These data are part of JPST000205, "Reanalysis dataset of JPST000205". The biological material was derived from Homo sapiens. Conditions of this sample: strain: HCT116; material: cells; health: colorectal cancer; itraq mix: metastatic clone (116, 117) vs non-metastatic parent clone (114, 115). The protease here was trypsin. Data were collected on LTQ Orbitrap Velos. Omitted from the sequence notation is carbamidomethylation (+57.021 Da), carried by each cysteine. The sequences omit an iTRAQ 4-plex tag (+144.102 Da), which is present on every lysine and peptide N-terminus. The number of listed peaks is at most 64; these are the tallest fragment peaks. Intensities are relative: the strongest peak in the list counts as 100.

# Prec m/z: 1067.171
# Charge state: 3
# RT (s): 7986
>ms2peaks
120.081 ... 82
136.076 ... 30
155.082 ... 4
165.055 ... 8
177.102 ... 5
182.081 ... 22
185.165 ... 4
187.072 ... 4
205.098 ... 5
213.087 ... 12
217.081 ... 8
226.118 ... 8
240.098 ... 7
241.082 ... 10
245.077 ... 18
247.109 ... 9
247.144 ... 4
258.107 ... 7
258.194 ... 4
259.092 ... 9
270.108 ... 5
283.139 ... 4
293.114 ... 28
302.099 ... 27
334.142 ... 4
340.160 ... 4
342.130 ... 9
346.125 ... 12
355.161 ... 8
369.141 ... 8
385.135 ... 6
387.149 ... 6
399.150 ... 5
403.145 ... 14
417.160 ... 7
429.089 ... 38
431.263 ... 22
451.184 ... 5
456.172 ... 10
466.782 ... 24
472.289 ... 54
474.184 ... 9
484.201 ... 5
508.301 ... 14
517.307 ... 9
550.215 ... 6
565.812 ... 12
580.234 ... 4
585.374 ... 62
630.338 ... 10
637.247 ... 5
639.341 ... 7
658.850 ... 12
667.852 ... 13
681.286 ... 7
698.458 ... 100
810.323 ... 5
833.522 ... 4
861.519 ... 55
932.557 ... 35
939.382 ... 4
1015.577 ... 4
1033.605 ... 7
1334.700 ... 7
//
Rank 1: IVDILYATDEGFVIPDEGGPQEEQEEY (prob. 90%)
Modified residues: only the fixed ones
Molecular formula: C140[13C]3H211N30[15N]O52
Matched intensity: 76%
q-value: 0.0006
Source protein: Microtubule-associated protein RP/EB family member 1 (MAPRE1, Q15691)
Protein positions: 242-268
Taxon: Homo sapiens
Measured neutral mass: 3198.491 Da
Stretches of unproven order: V2-D3, D9-G11, F12-E26
Peaks accounted for: 182.08 y1 | 258.19 b1 | 472.29 b3 | 585.37 b4 | 698.46 b5 | 861.52 b6 | 932.56 b7 | 1033.61 b8 | 1334.70 b11 | 293.11 y2-H2O | 550.22 y4-H2O | 833.52 a6 | 155.08 GP internal | 177.10 GF-CO internal | 187.07 EG internal | 205.10 GF internal | 213.09 PD internal | 217.08 TD internal | 226.12 PQ internal | 240.10 QE-H2O internal | 241.08 EE-H2O internal | 245.08 DE internal | 247.14 FV internal | 258.11 QE internal | 259.09 EE internal | 283.14 GPQ internal | 302.10 DEG internal | 334.14 EGF internal | 340.16 GGPQ internal | 342.13 PDE internal | 346.13 TDE internal | 355.16 PQE internal | 369.14 QEE-H2O internal | 387.15 QEE internal | 399.15 PDEG internal | 403.15 TDEG internal | 417.16 ATDE internal | 451.18 YATD internal | 456.17 PDEGG internal | 484.20 PQEE internal | 120.08 immonium F | 136.08 immonium Y